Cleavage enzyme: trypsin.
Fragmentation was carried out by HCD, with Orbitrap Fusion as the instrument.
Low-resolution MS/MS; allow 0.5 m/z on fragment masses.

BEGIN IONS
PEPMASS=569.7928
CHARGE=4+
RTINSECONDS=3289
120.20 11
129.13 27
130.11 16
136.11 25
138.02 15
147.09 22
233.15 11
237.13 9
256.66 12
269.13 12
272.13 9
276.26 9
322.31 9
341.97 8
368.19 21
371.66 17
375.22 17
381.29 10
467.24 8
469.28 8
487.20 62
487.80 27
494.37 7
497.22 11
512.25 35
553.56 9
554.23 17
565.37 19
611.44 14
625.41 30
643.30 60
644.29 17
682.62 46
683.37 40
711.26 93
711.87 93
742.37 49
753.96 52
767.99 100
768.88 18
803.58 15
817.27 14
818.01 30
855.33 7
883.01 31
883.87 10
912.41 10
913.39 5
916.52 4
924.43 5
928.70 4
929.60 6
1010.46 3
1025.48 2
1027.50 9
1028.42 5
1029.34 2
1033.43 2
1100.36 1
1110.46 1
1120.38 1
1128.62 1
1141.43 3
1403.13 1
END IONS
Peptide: [Acetyl]-RDATFKPDYLDGLVMHVEK
How sure: very low, 25%
Alternatives: none in contention
Observed mass: 2275.142 Da
Peak annotations:
imm. F	120.20
y(1)-H2O	129.13
imm. Y	136.11
y(1)	147.09
y(4)^2	256.66
y(2)	276.26
y(5)^2	322.31
b(3)-NH3	368.19
y(6)^2	371.66
y(3)	375.22
b(6)^2	381.29
b(4)-NH3	469.28
b(8)^2	487.20
y(4)-H2O	494.37
y(4)	512.25
parent-H2O^4	565.37
b(10)^2	625.41
y(5)	643.30
y(5) M+1	644.29
b(11)^2	682.62
b(12)^2	711.26
y(6)	742.37
b(13)^2	767.99
b(14)^2	817.27
y(7)	855.33
b(15)^2	883.01
y(8)	912.41
y(8) M+1	913.39
y(9)-NH3	1010.46
y(9)	1027.50
y(9) M+1	1028.42